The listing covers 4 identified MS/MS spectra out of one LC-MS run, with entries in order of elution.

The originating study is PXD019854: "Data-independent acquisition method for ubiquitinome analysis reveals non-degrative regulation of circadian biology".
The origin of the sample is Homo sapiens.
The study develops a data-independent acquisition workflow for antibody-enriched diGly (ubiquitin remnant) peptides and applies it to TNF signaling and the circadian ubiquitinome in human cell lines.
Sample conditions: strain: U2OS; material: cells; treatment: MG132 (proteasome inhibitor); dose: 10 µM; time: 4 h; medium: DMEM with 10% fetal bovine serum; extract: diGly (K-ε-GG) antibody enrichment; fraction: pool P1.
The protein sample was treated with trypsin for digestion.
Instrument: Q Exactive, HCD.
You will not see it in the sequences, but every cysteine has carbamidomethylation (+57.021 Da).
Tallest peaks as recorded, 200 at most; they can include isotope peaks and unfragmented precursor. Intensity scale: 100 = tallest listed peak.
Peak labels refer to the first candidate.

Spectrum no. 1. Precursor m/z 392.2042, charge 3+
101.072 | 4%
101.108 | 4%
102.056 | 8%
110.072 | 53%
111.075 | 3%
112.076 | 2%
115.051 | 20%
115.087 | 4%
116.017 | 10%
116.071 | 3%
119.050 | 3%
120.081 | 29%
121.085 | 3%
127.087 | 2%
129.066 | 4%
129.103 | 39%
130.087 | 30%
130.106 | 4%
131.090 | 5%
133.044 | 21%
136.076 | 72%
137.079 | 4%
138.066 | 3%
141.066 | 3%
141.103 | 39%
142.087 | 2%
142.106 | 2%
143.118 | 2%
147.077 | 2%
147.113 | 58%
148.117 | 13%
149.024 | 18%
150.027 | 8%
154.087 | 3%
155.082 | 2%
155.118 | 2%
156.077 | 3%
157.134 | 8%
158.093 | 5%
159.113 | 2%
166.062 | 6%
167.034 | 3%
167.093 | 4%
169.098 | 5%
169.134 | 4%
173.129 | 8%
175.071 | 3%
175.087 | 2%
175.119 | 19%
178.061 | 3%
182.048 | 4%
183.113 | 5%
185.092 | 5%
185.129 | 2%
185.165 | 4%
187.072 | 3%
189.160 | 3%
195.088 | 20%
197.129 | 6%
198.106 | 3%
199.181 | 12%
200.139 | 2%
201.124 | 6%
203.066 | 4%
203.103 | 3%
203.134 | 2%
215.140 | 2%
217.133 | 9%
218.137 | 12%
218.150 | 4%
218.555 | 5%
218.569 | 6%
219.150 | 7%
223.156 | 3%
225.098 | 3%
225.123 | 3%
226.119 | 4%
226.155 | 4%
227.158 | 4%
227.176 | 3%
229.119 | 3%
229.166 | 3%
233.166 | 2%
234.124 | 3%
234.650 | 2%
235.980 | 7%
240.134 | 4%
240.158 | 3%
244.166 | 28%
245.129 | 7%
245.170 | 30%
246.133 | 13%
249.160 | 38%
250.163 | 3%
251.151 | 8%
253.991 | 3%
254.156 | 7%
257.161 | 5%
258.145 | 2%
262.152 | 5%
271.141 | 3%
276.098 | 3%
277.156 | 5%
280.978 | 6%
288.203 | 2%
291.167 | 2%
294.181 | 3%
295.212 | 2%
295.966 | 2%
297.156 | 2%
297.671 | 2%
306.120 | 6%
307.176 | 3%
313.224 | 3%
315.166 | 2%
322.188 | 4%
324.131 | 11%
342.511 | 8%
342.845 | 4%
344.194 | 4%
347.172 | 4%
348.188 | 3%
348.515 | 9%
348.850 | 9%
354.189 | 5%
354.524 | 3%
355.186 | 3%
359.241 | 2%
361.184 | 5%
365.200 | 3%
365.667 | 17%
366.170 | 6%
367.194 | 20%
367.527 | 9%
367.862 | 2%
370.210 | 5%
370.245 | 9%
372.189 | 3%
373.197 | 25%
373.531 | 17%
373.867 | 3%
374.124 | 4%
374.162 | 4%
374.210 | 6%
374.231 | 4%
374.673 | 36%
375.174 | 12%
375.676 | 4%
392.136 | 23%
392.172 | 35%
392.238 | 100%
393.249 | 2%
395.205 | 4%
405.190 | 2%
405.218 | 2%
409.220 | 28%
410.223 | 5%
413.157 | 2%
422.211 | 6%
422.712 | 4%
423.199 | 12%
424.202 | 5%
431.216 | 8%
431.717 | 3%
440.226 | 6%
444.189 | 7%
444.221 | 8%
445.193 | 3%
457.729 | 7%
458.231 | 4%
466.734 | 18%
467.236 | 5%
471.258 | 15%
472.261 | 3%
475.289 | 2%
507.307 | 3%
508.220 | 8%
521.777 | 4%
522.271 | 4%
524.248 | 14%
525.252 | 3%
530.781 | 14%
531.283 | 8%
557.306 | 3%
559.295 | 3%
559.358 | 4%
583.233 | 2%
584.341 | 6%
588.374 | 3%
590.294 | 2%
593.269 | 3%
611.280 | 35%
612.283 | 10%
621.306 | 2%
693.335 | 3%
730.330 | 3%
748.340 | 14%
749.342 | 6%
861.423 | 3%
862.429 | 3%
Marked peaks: immonium H (110.072) | immonium H 13C (111.075) | immonium F (120.081) | immonium F 13C (121.085) | y1-NH3 (158.093) | y1 (175.119) | y2 (262.152) | b2-NH3 (297.156) | internal-AIH (322.188) | y6-H2O^2+ (365.667) | y6-H2O^2+ 13C (366.170) | y6^2+ (374.673) | y6^2+ 13C (375.174) | y6^2+ 13C2 (375.676) | y3 (409.220) | y3 13C (410.223) | y7-H2O^2+ (422.211) | y7-H2O^2+ 13C (422.712) | y7^2+ (431.216) | y7^2+ 13C (431.717) | y8-H2O^2+ (457.729) | y8-H2O^2+ 13C (458.231) | y8^2+ (466.734) | y8^2+ 13C (467.236) | y4 (524.248) | y4 13C (525.252) | y5-H2O (593.269) | y5 (611.280) | y5 13C (612.283) | y6-H2O (730.330) | y6 (748.340) | y6 13C (749.342) | y7 (861.423) | y7 13C (862.429)
Proposed peptides:
#1 K(gg)AIHSDFSR: 99%

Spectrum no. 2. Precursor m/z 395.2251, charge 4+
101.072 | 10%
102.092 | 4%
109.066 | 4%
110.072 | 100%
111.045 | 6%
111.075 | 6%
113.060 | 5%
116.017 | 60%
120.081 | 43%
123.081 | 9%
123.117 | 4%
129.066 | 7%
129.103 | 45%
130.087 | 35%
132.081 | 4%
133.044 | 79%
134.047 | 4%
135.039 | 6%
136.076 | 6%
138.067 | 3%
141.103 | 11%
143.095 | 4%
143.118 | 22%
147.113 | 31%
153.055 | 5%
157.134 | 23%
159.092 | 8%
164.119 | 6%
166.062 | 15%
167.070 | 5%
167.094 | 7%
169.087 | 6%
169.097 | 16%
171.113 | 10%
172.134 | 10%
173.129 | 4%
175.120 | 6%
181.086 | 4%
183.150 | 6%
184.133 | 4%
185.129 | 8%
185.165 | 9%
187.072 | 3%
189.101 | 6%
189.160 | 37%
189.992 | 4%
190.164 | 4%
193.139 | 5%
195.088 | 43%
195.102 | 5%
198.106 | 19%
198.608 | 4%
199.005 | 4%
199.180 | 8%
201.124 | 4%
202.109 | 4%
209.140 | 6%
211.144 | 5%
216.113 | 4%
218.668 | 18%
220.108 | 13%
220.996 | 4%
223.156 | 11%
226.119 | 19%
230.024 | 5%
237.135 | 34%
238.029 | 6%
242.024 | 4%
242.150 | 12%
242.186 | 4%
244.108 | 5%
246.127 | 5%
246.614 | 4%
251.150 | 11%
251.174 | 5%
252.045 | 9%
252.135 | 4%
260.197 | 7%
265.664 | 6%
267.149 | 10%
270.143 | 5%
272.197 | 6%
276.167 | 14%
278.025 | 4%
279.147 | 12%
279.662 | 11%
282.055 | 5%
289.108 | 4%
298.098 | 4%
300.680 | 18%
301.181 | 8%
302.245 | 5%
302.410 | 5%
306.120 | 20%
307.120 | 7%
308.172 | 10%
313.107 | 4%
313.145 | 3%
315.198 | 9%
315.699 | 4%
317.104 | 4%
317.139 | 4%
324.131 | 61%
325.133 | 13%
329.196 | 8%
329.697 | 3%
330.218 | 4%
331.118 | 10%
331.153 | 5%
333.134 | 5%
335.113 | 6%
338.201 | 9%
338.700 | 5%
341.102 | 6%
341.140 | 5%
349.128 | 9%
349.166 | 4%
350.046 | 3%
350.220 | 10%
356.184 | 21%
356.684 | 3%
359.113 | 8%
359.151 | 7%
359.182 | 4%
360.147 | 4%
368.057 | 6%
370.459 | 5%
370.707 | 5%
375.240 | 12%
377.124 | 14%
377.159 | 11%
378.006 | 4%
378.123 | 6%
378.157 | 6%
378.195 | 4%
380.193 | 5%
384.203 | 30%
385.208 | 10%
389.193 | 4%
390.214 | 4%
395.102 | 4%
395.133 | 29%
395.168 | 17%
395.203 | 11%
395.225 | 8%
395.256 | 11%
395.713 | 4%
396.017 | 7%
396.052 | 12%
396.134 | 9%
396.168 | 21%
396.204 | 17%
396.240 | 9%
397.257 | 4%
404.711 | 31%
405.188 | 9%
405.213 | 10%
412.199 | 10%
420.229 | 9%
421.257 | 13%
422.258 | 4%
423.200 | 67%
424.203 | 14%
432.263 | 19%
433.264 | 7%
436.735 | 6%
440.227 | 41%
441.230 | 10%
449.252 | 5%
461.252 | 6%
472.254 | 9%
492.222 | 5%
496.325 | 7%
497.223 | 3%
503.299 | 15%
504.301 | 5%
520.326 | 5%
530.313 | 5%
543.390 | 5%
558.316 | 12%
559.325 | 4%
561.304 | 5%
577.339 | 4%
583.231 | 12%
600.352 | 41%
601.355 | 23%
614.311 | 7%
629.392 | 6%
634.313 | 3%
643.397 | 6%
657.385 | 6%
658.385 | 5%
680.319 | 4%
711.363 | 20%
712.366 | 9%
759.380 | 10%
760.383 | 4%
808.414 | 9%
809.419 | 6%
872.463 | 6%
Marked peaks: immonium H (110.072) | immonium H 13C (111.075) | y1-H2O (129.103) | y1-NH3 (130.087) | immonium C(cam) (133.044) | immonium C(cam) 13C (134.047) | y1 (147.113) | a2 (209.140) | b2 (237.135) | y2-H2O (242.186) | internal-PPG (252.135) | y2 (260.197) | y7^3+ (270.143) | y4^2+ (279.147) | internal-IGH (308.172) | b6^2+ (329.196) | b6^2+ 13C (329.697) | b3 (350.220) | y6^2+ (356.184) | y6^2+ 13C (356.684) | y13^4+ (370.459) | y13^4+ 13C (370.707) | internal-PPGH (389.193) | parent^4+ (395.225) | y7^2+ (404.711) | y7^2+ 13C (405.213) | y3 (420.229) | internal-HIIG (421.257) | internal-HIIG 13C (422.258) | y8^2+ (461.252) | b5 (520.326) | y5 (614.311) | a6 (629.392) | b6 (657.385) | y6 (711.363) | y6 13C (712.366) | y7 (808.414) | y7 13C (809.419)
Proposed peptides:
#1 VHIIGHIPPGHCLK: 99%

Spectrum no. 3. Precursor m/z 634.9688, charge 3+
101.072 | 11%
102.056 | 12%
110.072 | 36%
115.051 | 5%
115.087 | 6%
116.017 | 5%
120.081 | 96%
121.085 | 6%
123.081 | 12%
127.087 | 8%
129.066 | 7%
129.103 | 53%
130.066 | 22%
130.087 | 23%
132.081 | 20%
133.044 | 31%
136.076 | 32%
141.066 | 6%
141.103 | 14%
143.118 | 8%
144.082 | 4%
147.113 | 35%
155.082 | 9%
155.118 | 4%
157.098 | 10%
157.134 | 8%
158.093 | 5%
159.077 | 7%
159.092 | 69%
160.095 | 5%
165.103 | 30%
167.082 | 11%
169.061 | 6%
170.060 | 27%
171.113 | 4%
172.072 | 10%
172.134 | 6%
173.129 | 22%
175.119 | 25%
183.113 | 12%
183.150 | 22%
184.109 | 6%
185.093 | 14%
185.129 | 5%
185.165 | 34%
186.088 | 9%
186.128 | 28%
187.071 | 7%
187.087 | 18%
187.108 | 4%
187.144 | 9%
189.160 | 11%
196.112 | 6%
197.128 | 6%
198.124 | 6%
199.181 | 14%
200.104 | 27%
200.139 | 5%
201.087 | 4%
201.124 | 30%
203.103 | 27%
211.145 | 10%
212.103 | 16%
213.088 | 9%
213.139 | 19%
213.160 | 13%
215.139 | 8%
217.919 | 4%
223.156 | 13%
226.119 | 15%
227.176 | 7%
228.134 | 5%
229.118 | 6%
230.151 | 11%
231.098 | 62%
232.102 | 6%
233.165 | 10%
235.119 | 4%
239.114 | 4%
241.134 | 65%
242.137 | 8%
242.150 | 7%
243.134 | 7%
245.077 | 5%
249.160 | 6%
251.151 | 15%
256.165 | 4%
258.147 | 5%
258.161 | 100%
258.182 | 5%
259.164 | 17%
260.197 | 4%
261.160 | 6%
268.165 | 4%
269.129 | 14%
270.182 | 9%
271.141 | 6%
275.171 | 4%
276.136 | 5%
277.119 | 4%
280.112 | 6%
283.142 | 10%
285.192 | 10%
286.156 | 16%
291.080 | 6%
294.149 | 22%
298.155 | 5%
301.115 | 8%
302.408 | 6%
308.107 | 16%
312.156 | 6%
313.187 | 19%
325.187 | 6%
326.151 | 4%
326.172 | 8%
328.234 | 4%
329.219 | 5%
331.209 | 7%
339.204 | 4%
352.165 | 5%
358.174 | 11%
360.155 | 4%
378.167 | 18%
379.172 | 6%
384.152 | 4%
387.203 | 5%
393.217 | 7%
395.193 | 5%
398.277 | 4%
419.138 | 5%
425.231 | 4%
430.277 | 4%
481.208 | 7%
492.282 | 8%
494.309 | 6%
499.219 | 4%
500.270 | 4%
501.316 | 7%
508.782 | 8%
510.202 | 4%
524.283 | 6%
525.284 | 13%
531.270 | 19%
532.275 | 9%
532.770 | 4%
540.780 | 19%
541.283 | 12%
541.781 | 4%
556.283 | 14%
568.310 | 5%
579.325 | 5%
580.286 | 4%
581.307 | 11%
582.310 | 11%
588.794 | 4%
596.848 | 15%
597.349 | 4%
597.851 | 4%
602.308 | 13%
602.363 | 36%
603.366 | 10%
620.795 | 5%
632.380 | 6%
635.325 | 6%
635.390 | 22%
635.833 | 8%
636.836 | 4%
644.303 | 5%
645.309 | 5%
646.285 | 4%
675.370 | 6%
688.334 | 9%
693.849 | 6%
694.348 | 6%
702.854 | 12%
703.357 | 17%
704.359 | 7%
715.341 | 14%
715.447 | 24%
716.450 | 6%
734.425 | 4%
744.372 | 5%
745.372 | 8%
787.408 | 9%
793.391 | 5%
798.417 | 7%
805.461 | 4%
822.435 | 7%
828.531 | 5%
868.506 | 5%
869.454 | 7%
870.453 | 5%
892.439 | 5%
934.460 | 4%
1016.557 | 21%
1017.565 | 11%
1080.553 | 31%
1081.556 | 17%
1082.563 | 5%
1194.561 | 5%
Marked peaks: immonium E (102.056) | immonium F (120.081) | immonium F 13C (121.085) | y1-H2O (129.103) | y1-NH3 (130.087) | immonium C(cam) (133.044) | immonium Y (136.076) | y1 (147.113) | immonium W (159.092) | immonium W 13C (160.095) | y2-CH4SO (230.151) | a2 (258.161) | a2 13C (259.164) | y2-H2O (276.136) | y2-NH3 (277.119) | internal-PNA (283.142) | b2 (286.156) | y2 (294.149) | y3-CH4SO (329.219) | internal-TEF-H2O (360.155) | internal-TEF (378.167) | internal-TEF 13C (379.172) | b3 (387.203) | y3 (393.217) | y4-CH4SO (492.282) | y8-CH4SO^2+ (508.782) | y8^2+ (540.780) | y8^2+ 13C (541.283) | y8^2+ 13C2 (541.781) | y4 (556.283) | y9-CH4SO^2+ (588.794) | y9^2+ (620.795) | y5-CH4SO (734.425) | internal-PNAK(gg)YV (787.408) | y5 (798.417) | y6-CH4SO (805.461) | y6 (869.454) | y6 13C (870.453) | y8-CH4SO (1016.557) | y8-CH4SO 13C (1017.565) | y8 (1080.553) | y8 13C (1081.556) | y8 13C2 (1082.563)
Proposed peptides:
#1 WVTEFCPNAK(gg)YVM(ox)K: 99%

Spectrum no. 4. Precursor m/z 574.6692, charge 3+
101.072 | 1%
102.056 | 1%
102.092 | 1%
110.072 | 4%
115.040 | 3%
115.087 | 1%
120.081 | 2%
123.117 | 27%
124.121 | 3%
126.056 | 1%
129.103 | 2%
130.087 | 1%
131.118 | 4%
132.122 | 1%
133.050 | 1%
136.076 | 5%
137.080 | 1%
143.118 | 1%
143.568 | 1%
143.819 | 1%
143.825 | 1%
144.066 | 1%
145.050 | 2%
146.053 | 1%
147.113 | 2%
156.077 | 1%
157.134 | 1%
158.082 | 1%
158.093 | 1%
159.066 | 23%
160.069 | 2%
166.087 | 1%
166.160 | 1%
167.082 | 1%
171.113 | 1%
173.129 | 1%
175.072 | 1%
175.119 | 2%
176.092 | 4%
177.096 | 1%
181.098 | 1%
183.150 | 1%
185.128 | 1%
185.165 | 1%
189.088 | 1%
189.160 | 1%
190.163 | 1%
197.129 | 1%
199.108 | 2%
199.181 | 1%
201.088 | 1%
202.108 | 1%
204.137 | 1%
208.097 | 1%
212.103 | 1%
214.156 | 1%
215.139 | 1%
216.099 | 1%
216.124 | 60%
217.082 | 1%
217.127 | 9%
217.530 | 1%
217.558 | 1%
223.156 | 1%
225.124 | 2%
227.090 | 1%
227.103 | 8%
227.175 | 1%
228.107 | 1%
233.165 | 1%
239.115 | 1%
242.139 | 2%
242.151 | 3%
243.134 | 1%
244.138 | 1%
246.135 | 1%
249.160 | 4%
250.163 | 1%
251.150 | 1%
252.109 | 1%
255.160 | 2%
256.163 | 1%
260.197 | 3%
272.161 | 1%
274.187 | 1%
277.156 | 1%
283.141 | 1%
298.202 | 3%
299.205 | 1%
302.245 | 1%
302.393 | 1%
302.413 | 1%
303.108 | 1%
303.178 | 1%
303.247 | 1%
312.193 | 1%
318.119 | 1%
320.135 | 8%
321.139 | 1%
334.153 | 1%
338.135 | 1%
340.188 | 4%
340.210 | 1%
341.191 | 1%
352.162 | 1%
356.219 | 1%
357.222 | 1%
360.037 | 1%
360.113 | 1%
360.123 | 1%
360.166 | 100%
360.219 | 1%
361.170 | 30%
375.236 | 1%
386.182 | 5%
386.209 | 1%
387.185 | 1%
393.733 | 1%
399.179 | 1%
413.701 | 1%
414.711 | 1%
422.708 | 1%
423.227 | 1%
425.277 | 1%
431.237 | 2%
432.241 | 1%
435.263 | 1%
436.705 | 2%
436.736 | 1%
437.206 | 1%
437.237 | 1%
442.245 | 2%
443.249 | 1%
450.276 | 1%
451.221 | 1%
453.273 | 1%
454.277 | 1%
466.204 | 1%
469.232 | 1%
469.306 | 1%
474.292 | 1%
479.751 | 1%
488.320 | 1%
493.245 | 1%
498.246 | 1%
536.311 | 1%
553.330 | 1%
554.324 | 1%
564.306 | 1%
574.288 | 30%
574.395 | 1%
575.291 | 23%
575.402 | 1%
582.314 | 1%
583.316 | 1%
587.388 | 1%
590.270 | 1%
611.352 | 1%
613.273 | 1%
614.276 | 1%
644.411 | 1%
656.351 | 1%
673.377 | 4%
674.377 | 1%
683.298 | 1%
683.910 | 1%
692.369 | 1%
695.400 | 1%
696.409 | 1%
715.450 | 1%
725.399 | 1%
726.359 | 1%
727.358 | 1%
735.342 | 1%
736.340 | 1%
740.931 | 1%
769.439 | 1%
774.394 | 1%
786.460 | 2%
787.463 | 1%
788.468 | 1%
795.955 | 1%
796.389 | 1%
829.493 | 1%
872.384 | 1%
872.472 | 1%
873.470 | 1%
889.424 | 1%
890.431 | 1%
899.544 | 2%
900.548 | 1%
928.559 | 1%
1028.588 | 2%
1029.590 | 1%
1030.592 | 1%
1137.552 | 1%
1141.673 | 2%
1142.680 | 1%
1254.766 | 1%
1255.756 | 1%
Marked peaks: immonium Q (101.072) | immonium E (102.056) | y1-NH3 (158.093) | y1 (175.119) | a2 (214.156) | y3^2+ (216.124) | b2-NH3 (225.124) | b2 (242.151) | y2 (303.178) | internal-PEI (340.188) | internal-PEI 13C (341.191) | internal-EIL (356.219) | internal-EIL 13C (357.222) | y5^2+ (393.733) | y3 (431.237) | y3 13C (432.241) | y6^2+ (450.276) | b4-NH3 (451.221) | internal-PEIL (453.273) | internal-PEIL 13C (454.277) | internal-ILEL (469.306) | b5-NH3 (564.306) | internal-PEILE (582.314) | internal-PEILE 13C (583.316) | y4-NH3 (656.351) | y4 (673.377) | y4 13C (674.377) | internal-PEILEL (695.400) | internal-PEILEL 13C (696.409) | y11^2+ (740.931) | y5-NH3 (769.439) | y5 (786.460) | y5 13C (787.463) | y5 13C2 (788.468) | y12-H2O^2+ (795.955) | y6 (899.544) | y6 13C (900.548) | y7 (1028.588) | y7 13C (1029.590) | y7 13C2 (1030.592) | y8 (1141.673) | y8 13C (1142.680) | y9 (1254.766)
Proposed peptides:
#1 IQPEILELIK(gg)QQR: 99%